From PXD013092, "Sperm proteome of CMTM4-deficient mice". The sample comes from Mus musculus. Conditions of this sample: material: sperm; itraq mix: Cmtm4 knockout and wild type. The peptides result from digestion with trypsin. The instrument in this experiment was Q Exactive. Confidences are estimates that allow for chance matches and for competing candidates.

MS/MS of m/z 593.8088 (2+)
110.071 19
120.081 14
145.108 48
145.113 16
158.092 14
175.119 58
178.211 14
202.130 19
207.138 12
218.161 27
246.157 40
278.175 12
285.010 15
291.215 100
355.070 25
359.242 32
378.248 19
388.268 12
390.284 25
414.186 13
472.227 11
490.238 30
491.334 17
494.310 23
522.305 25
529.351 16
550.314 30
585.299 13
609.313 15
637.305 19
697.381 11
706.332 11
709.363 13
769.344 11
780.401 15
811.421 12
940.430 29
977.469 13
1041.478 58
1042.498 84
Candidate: [iTRAQ4plex]-GSSNFC[Carbamidomethyl]VK[iTRAQ4plex]
Estimated probability: 0.99
Modifications: an iTRAQ 4-plex tag on the N-terminus, carbamidomethylation on C6 and an iTRAQ 4-plex tag on K8
Chemical formula: C45[13C]6H83N13[15N]2O15S
Calculated monoisotopic mass: 1185.6056 Da
Precursor mass error: -2.1 ppm
Cleavages seen: 6 of 7
Organism: Mus musculus
Order not fixed by the main ion series: none
Peak identities:
110.071 19 none
120.081 14 imm F
145.108 48 intact tag
145.113 16 none
158.092 14 none
175.119 58 none
178.211 14 none
202.130 19 b1
207.138 12 none
218.161 27 none
246.157 40 none
278.175 12 none
285.010 15 none
291.215 100 y1
355.070 25 none
359.242 32 none
378.248 19 none
388.268 12 none
390.284 25 y2
414.186 13 none
472.227 11 b4-H2O
490.238 30 b4
491.334 17 none
494.310 23 none
522.305 25 none
529.351 16 none
550.314 30 y3
585.299 13 precursor-NH3^2+
609.313 15 a5
637.305 19 b5
697.381 11 y4
706.332 11 none
709.363 13 none
769.344 11 none
780.401 15 none
811.421 12 y5
940.430 29 none
977.469 13 none
1041.478 58 none
1042.498 84 none